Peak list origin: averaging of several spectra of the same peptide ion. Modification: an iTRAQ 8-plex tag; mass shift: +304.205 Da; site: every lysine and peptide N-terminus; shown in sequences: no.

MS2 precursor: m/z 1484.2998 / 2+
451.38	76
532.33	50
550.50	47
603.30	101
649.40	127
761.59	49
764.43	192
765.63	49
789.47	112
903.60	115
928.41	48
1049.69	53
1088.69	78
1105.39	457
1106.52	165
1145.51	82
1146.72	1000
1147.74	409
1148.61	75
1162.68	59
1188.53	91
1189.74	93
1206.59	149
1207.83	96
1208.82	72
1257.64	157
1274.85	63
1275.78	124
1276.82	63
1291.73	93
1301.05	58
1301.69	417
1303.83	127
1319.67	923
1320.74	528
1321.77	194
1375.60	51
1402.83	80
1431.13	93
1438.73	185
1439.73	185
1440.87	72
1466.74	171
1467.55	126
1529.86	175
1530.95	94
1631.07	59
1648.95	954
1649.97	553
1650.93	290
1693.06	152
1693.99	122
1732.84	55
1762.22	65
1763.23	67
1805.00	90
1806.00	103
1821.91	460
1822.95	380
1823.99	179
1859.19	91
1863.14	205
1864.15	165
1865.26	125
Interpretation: INAWNSDTLPIYEPGLDDVVK
Est. probability: 0.99
Chemical formula: C121[13C]14H211N31[15N]2O41
Bonds covered: 13 of 20
Organism: Arabidopsis thaliana
Annotation:
m/z 451.38: y1
m/z 550.50: y2
m/z 649.40: y3
m/z 764.43: y4
m/z 1049.69: y7
m/z 1146.72: y8
m/z 1438.73: y10
m/z 1648.95: y12
m/z 1863.14: y14
m/z 603.30: b3
m/z 789.47: b4
m/z 903.60: b5
m/z 1105.39: b7
m/z 1206.59: b8
m/z 1319.67: b9
m/z 1529.86: b11
m/z 1821.91: b13
m/z 1257.64: y9-H2O
m/z 1088.69: b7-NH3
m/z 1188.53: b8-H2O
m/z 1301.69: b9-H2O
m/z 761.59: a4
m/z 1291.73: a9
m/z 1275.78: y9 or y20++
m/z 765.63: y4 13C
m/z 1106.52: b7 13C
m/z 1147.74: y8 13C
m/z 1320.74: b9 13C
m/z 1439.73: y10 13C
m/z 1530.95: b11 13C
m/z 1649.97: y12 13C
m/z 1822.95: b13 13C
m/z 1864.15: y14 13C

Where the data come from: This one is from Arabidopsis thaliana. Precursors were fragmented using CID. Fragments were measured at unit resolution, so match them within 0.5 m/z.